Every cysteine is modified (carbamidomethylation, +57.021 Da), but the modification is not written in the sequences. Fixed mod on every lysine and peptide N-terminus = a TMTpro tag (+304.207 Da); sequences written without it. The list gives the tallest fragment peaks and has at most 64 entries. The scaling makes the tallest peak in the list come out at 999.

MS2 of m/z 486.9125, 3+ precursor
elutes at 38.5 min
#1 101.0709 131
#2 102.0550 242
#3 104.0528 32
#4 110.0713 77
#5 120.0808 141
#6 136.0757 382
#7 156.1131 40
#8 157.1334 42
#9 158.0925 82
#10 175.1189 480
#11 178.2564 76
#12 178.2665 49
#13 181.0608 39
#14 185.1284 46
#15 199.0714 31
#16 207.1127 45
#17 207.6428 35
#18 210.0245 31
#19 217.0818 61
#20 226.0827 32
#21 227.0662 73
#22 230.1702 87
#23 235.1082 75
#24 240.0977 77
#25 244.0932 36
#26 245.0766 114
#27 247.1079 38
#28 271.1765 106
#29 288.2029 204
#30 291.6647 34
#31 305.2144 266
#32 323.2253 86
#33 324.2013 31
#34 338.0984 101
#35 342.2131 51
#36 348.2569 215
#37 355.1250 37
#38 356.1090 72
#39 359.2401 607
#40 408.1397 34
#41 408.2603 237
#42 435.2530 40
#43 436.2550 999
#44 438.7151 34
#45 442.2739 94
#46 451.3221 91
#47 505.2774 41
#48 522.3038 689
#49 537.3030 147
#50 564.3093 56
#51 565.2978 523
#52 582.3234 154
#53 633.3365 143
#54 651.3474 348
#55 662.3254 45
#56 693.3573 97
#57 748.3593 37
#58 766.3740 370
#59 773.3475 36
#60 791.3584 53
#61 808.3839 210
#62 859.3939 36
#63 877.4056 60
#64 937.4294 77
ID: MEQDEYALR, probability 99%
Molecular formula: C56[13C]7H100N14[15N]2O21S | Calculated monoisotopic mass: 1457.7145 Da | Precursor error: +0.8 ppm | Matched intensity: 79% | Backbone bonds with an ion: 8 of 8 | Protein match: Trifunctional enzyme subunit beta, mitochondrial (Hadhb, Q99JY0) | Protein positions: 240-248 | Neutral mass: 1457.716 Da
Fragment assignments:
#1 101.0709 131 Q immonium
#2 102.0550 242 E immonium
#3 104.0528 32 M immonium
#4 110.0713 77 ?
#5 120.0808 141 ?
#6 136.0757 382 Y immonium
#7 156.1131 40 ?
#8 157.1334 42 internal AL-CO
#9 158.0925 82 y1-NH3
#10 175.1189 480 y1
#11 178.2564 76 ?
#12 178.2665 49 ?
#13 181.0608 39 ?
#14 185.1284 46 internal AL
#15 199.0714 31 ?
#16 207.1127 45 internal YA-CO
#17 207.6428 35 ?
#18 210.0245 31 ?
#19 217.0818 61 internal DE-CO
#20 226.0827 32 ?
#21 227.0662 73 internal DE-H2O
#22 230.1702 87 ?
#23 235.1082 75 internal YA
#24 240.0977 77 ?
#25 244.0932 36 internal QD
#26 245.0766 114 internal DE
#27 247.1079 38 ?
#28 271.1765 106 y2-NH3
#29 288.2029 204 y2
#30 291.6647 34 ?
#31 305.2144 266 cleaved tag
#32 323.2253 86 ?
#33 324.2013 31 ?
#34 338.0984 101 ?
#35 342.2131 51 y3-NH3
#36 348.2569 215 ?
#37 355.1250 37 ?
#38 356.1090 72 ?
#39 359.2401 607 y3
#40 408.1397 34 internal DEY
#41 408.2603 237 a1
#42 435.2530 40 ?
#43 436.2550 999 b1
#44 438.7151 34 y7-H2O++
#45 442.2739 94 ?
#46 451.3221 91 ?
#47 505.2774 41 y4-NH3
#48 522.3038 689 y4
#49 537.3030 147 a2
#50 564.3093 56 ?
#51 565.2978 523 b2
#52 582.3234 154 ?
#53 633.3365 143 y5-H2O
#54 651.3474 348 y5
#55 662.3254 45 ?
#56 693.3573 97 b3
#57 748.3593 37 y6-H2O
#58 766.3740 370 y6
#59 773.3475 36 ?
#60 791.3584 53 b4-NH3
#61 808.3839 210 b4
#62 859.3939 36 ?
#63 877.4056 60 y7-NH3
#64 937.4294 77 b5

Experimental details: Sample species: Mus musculus. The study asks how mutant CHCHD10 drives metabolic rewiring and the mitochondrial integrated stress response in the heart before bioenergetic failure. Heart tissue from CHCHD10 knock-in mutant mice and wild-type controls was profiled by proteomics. Recorded for this sample: material: heart. Digestion enzyme: trypsin. Recorded with HCD fragmentation (instrument: Orbitrap Fusion Lumos).